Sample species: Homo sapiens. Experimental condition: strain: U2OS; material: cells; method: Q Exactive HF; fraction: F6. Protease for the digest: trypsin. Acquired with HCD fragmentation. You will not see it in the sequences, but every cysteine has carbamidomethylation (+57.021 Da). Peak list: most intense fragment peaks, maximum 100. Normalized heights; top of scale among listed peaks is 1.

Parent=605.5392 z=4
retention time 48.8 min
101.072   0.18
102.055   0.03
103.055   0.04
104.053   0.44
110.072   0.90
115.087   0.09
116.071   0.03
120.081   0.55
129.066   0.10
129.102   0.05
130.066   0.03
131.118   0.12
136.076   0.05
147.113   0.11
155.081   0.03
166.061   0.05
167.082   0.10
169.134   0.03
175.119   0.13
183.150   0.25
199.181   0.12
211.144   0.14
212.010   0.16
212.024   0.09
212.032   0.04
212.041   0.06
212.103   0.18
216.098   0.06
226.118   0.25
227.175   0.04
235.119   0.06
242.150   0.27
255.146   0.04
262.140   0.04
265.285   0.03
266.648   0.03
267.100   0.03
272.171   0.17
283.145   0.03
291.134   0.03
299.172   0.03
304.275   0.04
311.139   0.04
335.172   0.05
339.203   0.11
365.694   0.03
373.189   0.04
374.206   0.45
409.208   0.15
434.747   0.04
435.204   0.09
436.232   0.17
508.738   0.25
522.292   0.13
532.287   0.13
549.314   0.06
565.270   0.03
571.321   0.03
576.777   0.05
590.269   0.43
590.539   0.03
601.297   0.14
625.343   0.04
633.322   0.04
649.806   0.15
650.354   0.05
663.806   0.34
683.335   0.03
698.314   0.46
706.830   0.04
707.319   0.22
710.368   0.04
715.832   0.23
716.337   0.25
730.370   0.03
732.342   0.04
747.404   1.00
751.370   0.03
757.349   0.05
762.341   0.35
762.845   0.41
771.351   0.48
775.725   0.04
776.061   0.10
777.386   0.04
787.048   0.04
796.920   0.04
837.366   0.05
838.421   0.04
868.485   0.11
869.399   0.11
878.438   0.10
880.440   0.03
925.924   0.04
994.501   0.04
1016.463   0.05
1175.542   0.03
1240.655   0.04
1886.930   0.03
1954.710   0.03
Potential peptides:
- FNRDQAHFYFSQMPQIFDK (99%)
Molecular formula: C112H155N29O30S | Precursor error: +2.5 ppm | Intensity explained: 65% | Bond coverage: 13 of 18 | Source protein: Cdc42-interacting protein 4 (TRIP10, Q15642) | Neutral mass: 2418.128 Da | Order taken from the database: F1-A6
Peak labels:
ion	m/z
y1	147.11
y2	262.14
y3	409.21
y4	522.29
y5	650.35
y6	747.40
y6 2+	374.21
y7	878.44
b6	732.34
b7	869.40
b7 2+	435.20
b8	1016.46
b8 2+	508.74
b9 2+	590.27
b10 2+	663.81
b11 2+	707.32
b12 2+	771.35
y1-H2O	129.10
y5-NH3	633.32
y6-NH3	730.37
y6-NH3 2+	365.69
b11-H2O 2+	698.31
b12-H2O 2+	762.34
b12-NH3 2+	762.85
internal SQ	216.10
internal PQ	226.12
internal QI	242.15
internal FY-CO	283.15
internal FY	311.14
internal PQI	339.20
internal PQIFD	601.30
immonium Q	101.07
immonium M	104.05
immonium H	110.07
immonium F	120.08
immonium Y	136.08